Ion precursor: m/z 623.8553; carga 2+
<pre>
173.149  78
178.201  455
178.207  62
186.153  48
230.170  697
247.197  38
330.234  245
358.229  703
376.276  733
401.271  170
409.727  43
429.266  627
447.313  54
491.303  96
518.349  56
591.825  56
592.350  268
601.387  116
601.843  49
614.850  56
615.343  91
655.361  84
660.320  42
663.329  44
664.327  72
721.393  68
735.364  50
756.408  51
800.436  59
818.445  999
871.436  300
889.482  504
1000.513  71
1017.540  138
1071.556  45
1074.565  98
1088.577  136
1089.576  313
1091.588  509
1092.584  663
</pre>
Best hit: (+229.16)-QAPETDK(+229.16) (secure)
Molecular formula: C48[13C]8H93N11[15N]2O18
Intensity explained: 64%
Protein's organism: Mus musculus
Order not shown by the fragments: none
Explained peaks: 230.170 intact tag, 330.234 a1, 358.229 b1, 376.276 y1, 401.271 a2, 409.727 y5++, 429.266 b2, 491.303 y2, 592.350 y3, 614.850 precursor-H2O++, 615.343 precursor-NH3++, 655.361 b4, 721.393 y4, 756.408 b5, 800.436 y5-H2O, 818.445 y5, 871.436 b6, 889.482 y6

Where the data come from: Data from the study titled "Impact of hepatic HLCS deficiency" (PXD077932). organism=Mus musculus. The sample: run type: fraction series; material: liver; genotype: Hlcs floxed; time: 24 h fasted; tmt mix: eGFP-injected control and iCre-injected Hlcs liver knockout; fraction: 21. Digestion of the proteins employed trypsin. Fragment spectra were generated by HCD and measured on Orbitrap Fusion Lumos.